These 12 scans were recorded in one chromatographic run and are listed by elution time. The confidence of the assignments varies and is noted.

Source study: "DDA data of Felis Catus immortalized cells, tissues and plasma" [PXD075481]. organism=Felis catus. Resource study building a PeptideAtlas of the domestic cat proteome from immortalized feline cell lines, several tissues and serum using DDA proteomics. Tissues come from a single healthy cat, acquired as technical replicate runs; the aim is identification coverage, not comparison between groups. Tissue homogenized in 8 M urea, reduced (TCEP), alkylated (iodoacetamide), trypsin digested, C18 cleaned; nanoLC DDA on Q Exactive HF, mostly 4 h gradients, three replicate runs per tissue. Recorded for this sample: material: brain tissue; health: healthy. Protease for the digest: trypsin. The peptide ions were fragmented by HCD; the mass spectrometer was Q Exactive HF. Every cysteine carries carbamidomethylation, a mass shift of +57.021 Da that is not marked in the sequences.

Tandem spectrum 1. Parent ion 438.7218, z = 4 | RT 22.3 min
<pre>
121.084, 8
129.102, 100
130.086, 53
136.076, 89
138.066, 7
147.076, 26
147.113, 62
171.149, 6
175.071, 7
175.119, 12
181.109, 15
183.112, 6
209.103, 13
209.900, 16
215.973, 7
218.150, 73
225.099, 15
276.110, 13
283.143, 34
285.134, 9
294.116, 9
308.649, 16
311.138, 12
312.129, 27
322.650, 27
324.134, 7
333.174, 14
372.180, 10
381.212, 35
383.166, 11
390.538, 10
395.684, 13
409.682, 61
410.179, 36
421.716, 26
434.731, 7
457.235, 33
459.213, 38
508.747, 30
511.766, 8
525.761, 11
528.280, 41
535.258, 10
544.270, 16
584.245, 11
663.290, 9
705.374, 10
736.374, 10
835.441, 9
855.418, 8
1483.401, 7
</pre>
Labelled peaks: y(1) = 147.113 | y(2) = 218.150 | y(3) = 381.212 | y(4) = 528.280 | y(5)^2 = 333.174 | y(6) = 736.374 | y(7) = 835.441 | y(13)^3 = 457.235 | b(2) = 175.071 | b(3) = 312.129 | b(4) = 383.166 | b(7) = 584.245 | b(9)^2 = 409.682 | b(10)^2 = 459.213 | b(11)^2 = 508.747 | b(12)^2 = 544.270 | y(1)-18 = 129.102 | y(1)-17 = 130.086 | b(3)-18 = 294.116 | b(8)-18 = 663.290 | b(12)-18^2 = 535.258 | a(2) = 147.076 | internal HA-28 = 181.109 | internal HA = 209.103 | internal SH = 225.099 | internal FY-28 = 283.143 | internal HF = 285.134 | internal FY = 311.138 | immonium Y = 136.076
Candidate: SSHAGSGPHVVAHFYAK (near certain)
Chemical formula: C79H114N24O22
Organism: Felis catus

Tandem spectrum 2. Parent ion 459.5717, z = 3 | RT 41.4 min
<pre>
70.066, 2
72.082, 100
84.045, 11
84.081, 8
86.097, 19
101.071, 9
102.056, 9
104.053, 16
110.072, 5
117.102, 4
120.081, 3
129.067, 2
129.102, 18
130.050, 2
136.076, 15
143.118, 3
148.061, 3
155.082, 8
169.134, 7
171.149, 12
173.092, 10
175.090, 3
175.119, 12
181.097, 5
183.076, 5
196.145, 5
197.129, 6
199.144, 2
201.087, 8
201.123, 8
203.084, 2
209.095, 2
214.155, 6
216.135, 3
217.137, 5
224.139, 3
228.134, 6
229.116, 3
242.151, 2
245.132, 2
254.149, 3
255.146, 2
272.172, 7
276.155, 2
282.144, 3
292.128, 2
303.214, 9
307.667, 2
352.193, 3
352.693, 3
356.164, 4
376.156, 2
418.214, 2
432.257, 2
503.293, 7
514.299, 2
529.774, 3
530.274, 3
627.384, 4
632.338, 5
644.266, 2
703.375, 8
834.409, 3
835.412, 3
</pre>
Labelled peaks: y(1) = 175.119 | y(4) = 432.257 | y(5) = 503.293 | y(6) = 632.338 | y(7) = 703.375 | y(7)^2 = 352.193 | y(6)-18^2 = 307.667 | b(2)-64 = 155.082 | internal AVA = 242.151 | immonium V = 72.082 | immonium E-18 = 84.045 | immonium L/I = 86.097 | immonium E = 102.056 | immonium M = 104.053
Candidate: M[Oxidation]AAEALAAEAVASR (very likely)
Chemical formula: C56H97N17O21S
Organism: Felis catus

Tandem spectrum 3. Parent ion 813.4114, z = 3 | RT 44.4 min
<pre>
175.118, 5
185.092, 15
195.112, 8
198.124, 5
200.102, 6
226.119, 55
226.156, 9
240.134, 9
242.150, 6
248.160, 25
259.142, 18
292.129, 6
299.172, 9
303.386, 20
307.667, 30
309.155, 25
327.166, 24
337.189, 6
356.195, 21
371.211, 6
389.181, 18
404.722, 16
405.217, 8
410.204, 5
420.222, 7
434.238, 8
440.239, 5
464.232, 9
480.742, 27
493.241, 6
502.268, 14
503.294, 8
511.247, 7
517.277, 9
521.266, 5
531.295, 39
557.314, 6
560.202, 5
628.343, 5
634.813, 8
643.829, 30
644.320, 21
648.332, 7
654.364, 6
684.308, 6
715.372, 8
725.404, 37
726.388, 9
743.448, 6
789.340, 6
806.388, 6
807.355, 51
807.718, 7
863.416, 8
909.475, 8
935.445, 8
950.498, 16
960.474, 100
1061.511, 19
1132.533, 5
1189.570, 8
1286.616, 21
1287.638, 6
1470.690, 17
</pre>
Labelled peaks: y(2) = 248.160 | y(4) = 464.232 | y(7) = 807.355 | y(8) = 935.445 | y(12)^2 = 684.308 | b(2) = 226.156 | b(3)^2 = 195.112 | b(4) = 517.277 | b(4)^2 = 259.142 | b(6) = 743.448 | b(11) = 1287.638 | b(11)^2 = 644.320 | y(7)-18 = 789.340 | b(3)-18 = 371.211 | parent-17^3 = 807.718 | internal PYQ = 389.181 | internal PYQL = 502.268 | internal PMDSE = 560.202
Candidate: KPYQLIAQESESEKPMDSETK (near certain)
Chemical formula: C104H168N26O39S
Organism: Felis catus

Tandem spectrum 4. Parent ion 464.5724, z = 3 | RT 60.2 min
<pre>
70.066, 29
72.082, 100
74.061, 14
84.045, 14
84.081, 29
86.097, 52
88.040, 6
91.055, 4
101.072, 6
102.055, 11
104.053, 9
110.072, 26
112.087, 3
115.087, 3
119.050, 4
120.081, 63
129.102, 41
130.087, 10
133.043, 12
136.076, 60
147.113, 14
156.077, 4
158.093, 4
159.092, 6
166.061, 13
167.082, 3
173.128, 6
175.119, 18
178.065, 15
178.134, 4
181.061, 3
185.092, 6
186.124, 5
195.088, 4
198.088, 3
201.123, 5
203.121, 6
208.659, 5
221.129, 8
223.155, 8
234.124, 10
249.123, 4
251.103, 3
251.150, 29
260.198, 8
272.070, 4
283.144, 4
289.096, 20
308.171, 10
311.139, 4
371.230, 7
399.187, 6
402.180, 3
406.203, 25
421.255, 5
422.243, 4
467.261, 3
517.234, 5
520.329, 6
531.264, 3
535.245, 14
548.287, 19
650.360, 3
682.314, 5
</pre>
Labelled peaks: y(1) = 175.119 | y(4) = 406.203 | y(5) = 535.245 | y(6) = 682.314 | b(2) = 186.124 | y(1)-17 = 158.093 | y(5)-18 = 517.234 | immonium T = 74.061 | immonium E-18 = 84.045 | immonium K-17 = 84.081 | immonium L/I = 86.097 | immonium E = 102.055 | immonium R-17 = 112.087 | immonium F = 120.081 | immonium Y = 136.076
Candidate: GKFYLTFEGSSR (very likely)
Chemical formula: C64H94N16O19
Organism: Felis catus

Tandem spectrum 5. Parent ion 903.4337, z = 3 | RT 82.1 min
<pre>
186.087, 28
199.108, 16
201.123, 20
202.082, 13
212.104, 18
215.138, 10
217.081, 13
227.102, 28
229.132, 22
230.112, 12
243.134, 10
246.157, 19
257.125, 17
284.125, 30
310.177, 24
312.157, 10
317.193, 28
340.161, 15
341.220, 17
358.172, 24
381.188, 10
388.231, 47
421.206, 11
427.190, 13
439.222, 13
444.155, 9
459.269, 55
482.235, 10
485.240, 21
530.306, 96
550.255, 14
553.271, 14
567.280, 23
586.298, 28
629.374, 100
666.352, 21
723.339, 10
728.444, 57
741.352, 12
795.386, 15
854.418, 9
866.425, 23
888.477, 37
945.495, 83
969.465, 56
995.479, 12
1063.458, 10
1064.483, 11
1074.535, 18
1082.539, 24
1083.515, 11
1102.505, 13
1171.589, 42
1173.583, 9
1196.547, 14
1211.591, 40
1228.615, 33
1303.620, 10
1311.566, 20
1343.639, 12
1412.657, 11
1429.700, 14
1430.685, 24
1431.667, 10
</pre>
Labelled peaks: y(2) = 310.177 | y(3) = 439.222 | y(4) = 567.280 | y(5) = 666.352 | y(6) = 795.386 | y(7) = 866.425 | y(8) = 995.479 | y(10) = 1196.547 | y(11) = 1311.566 | b(4) = 381.188 | b(5) = 482.235 | b(6) = 553.271 | b(8) = 741.352 | b(10) = 969.465 | b(10)^2 = 485.240 | b(11) = 1082.539 | b(12) = 1211.591 | y(3)-18 = 421.206 | y(4)-17 = 550.255 | y(9)-18 = 1064.483 | b(8)-18 = 723.339
Candidate: VGSHTATSLDLEWDNSEAEVQEYK (very likely)
Chemical formula: C116H174N30O45
Organism: Felis catus
Apparently also in the isolation window: GAGATSSTDSLDTLSNGPEGCVVAAAAAR (3+, m/z 902.77): b(3) = 186.087 | y(2) = 246.157 | b(4) = 257.125 | y(3) = 317.193 | b(5) = 358.172 | y(4) = 388.231 | y(5) = 459.269 | y(6) = 530.306 | y(7) = 629.374 | y(8) = 728.444 | y(9) = 888.477 | y(10) = 945.495 | b(12) = 1063.458 | y(11) = 1074.535 | y(12) = 1171.589 | y(13) = 1228.615

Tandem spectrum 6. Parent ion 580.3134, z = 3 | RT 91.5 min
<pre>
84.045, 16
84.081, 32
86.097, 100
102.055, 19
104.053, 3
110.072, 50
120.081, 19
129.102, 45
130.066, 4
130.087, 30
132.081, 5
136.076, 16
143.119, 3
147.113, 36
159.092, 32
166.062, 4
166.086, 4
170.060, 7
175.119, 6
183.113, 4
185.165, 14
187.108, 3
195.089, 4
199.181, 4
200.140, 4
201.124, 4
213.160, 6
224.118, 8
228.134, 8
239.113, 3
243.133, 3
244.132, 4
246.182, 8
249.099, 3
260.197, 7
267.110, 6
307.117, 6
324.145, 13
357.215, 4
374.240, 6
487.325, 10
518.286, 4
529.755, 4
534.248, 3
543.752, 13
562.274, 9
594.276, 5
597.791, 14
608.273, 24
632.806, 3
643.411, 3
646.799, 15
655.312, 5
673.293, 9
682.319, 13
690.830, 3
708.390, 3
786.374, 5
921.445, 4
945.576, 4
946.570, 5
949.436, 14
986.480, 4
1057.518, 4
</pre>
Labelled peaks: y(1) = 147.113 | y(2) = 246.182 | y(12)^2 = 708.390 | y(13)^3 = 518.286 | b(2) = 324.145 | b(8)^2 = 534.248 | b(10)^2 = 655.312 | b(11)^2 = 690.830 | y(1)-18 = 129.102 | y(1)-17 = 130.087 | b(10)-17^2 = 646.799 | b(11)-17^2 = 682.319 | internal SI-18 = 183.113 | internal LV-28 = 185.165 | internal SI = 201.124 | internal LV = 213.160 | internal HE-28 = 239.113 | internal EL = 243.133 | internal HE-18 = 249.099 | internal HE = 267.110 | immonium E-18 = 84.045 | immonium K-17 = 84.081 | immonium L/I = 86.097 | immonium E = 102.055 | immonium H = 110.072 | immonium W = 159.092
Candidate: WHESIREELEALVK (very likely)
Chemical formula: C78H123N21O24
Organism: Felis catus
Apparently also in the isolation window: TREGNDLYHEMIESGVINLK (4+, m/z 580.30): y(2) = 260.197 | y(3) = 374.240 | y(4) = 487.325 | y(6) = 643.411 | b(6) = 673.293 | b(7) = 786.374 | b(8) = 949.436

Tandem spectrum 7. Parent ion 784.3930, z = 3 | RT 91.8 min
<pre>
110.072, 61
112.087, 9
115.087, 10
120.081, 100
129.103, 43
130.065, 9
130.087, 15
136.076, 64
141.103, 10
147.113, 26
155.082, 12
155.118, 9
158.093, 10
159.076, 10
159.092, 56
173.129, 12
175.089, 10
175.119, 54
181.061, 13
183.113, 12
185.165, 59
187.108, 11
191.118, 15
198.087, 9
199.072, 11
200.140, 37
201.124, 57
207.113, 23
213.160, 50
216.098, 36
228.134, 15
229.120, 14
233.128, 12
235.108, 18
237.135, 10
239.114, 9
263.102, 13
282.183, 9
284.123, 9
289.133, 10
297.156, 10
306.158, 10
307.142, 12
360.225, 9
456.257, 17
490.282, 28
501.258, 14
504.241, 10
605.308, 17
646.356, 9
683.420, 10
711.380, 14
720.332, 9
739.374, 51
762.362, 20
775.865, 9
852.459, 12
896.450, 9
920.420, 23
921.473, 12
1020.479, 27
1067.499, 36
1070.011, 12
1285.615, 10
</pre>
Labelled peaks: y(1) = 175.119 | y(2) = 306.158 | y(4) = 490.282 | y(5) = 605.308 | y(6) = 720.332 | y(17)^2 = 920.420 | y(19)^2 = 1020.479 | y(20)^2 = 1070.011 | b(2) = 213.160 | y(1)-17 = 158.093 | y(2)-17 = 289.133 | a(2) = 185.165 | internal SAG-18 = 198.087 | internal SAG = 216.098 | immonium R-17 = 112.087 | immonium Y = 136.076
Candidate: VLVSLSAGGRDEGNYLDDALMR (very likely)
Chemical formula: C99H163N29O35S
Organism: Felis catus

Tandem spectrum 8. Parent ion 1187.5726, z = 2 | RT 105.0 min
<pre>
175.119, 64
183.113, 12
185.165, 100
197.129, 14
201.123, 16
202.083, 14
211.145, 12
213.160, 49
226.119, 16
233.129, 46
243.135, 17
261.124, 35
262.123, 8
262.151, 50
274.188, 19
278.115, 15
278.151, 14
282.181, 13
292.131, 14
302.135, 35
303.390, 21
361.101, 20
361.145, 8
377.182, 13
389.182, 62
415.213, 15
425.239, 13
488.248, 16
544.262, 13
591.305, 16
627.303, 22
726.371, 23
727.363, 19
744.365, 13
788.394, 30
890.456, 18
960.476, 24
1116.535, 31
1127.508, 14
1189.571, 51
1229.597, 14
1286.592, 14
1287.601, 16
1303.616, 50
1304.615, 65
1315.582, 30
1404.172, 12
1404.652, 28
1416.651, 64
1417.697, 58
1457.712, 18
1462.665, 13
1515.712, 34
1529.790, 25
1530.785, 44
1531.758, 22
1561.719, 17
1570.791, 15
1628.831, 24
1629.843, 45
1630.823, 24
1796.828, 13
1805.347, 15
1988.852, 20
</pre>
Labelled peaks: y(1) = 175.119 | y(2) = 262.151 | y(3) = 377.182 | y(8) = 788.394 | y(11) = 1116.535 | y(12) = 1229.597 | y(14) = 1457.712 | y(15) = 1570.791 | a(2) = 201.123
Candidate: EVNENFAIDLIAEQPVSGADSR (likely) or MSHGSVFPQRQPRM[Oxidation]QELSSR (long shot)

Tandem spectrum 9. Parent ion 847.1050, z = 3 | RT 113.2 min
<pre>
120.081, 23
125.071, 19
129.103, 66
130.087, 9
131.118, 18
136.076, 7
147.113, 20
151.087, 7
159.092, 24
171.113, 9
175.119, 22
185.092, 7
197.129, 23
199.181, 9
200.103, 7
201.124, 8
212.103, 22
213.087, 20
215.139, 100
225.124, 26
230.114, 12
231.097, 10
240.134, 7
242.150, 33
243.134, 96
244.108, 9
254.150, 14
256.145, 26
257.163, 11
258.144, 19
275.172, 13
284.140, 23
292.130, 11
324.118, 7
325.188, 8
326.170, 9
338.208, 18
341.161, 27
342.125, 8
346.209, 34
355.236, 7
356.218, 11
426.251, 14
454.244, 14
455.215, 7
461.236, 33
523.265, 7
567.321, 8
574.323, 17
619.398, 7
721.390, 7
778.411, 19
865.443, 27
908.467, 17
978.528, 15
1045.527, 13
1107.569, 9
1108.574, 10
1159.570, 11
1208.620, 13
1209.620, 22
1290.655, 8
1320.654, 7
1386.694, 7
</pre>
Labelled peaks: y(1) = 175.119 | y(5) = 619.398 | y(7) = 908.467 | y(8) = 1045.527 | y(8)^2 = 523.265 | y(9) = 1159.570 | y(11) = 1386.694 | immonium F = 120.081 | immonium W = 159.092
Candidate: KTPWGIIEVENLNHCEFALLR (very likely)
Chemical formula: C115H179N31O32S
Organism: Felis catus

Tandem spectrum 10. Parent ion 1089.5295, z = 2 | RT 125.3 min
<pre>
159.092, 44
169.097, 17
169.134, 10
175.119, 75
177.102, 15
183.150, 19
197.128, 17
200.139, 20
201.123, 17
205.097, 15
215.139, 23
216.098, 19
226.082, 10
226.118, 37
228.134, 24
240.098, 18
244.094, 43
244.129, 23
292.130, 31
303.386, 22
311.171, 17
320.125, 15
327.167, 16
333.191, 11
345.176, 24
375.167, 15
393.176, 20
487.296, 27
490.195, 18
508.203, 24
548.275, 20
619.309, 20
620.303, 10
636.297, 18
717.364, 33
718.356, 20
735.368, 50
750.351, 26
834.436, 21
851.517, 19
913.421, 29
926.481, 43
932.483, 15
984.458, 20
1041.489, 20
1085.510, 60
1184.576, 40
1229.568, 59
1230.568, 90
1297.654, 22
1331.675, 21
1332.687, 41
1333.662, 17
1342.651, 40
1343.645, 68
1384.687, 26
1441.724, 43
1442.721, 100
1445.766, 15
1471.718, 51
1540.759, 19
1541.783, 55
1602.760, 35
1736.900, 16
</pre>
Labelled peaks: y(1) = 175.119 | y(3) = 333.191 | y(5) = 548.275 | y(6) = 619.309 | y(7) = 750.351 | y(8) = 913.421 | y(9) = 984.458 | y(10) = 1085.510 | y(11) = 1184.576 | y(12) = 1297.654 | y(13) = 1384.687 | y(14) = 1471.718 | y(15) = 1602.760 | b(2) = 205.097 | b(3) = 320.125 | a(2) = 177.102 | a(3) = 292.130
Candidate: GFDQQMSSLVTAYMASQGTR (very likely)
Chemical formula: C91H144N26O32S2
Organism: Felis catus

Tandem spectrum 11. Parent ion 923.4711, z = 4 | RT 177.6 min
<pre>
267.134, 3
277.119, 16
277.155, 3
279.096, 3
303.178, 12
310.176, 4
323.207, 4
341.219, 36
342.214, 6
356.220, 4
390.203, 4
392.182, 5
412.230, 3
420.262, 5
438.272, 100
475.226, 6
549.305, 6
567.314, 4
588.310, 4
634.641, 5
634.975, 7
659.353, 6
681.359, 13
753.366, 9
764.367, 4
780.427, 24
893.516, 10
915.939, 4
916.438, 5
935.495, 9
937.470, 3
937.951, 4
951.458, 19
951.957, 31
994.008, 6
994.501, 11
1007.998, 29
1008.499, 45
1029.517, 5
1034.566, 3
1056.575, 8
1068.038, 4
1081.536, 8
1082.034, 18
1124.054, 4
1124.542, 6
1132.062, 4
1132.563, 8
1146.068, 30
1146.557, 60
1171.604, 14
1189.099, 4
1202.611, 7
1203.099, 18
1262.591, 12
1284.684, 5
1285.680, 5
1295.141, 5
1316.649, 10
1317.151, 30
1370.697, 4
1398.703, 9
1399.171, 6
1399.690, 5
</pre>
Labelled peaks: y(2) = 303.178 | y(4) = 475.226 | y(5) = 588.310 | y(6) = 659.353 | y(8) = 935.495 | y(9) = 1034.566 | b(3) = 356.220 | b(13) = 1398.703 | b(18)^2 = 1008.499 | y(19)-18^2 = 1081.536 | y(19)-17^2 = 1082.034
Candidate: LLEVGSERPVSCALDELFPASEAWVYLALGDQR (very likely)
Chemical formula: C165H256N42O52S
Organism: Felis catus

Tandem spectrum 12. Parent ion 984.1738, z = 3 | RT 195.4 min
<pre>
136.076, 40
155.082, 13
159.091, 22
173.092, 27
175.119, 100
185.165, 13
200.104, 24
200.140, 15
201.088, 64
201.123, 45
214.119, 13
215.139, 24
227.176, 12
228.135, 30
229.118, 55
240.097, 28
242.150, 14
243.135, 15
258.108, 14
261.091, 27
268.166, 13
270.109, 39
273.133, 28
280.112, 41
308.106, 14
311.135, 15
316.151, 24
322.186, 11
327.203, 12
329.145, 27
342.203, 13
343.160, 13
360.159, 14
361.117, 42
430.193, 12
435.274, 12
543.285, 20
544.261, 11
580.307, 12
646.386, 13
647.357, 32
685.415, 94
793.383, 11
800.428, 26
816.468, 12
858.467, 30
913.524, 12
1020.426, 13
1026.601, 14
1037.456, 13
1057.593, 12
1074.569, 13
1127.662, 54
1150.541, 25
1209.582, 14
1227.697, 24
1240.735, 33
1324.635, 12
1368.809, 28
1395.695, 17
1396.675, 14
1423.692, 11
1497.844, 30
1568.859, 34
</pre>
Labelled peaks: y(1) = 175.119 | y(2) = 322.186 | y(3) = 435.274 | y(5) = 685.415 | y(6) = 800.428 | y(7) = 913.524 | y(8) = 1026.601 | y(9) = 1127.662 | y(10) = 1240.735 | y(11) = 1368.809 | y(12) = 1497.844 | y(13) = 1568.859 | b(2) = 201.088 | b(3) = 361.117 | a(2) = 173.092 | internal AEQ-18 = 311.135 | internal AEQ = 329.145 | internal LLD = 342.203
Candidate: AECFETLSAMELAEQITLLDHIIFR (near certain)
Chemical formula: C131H208N32O41S2
Organism: Felis catus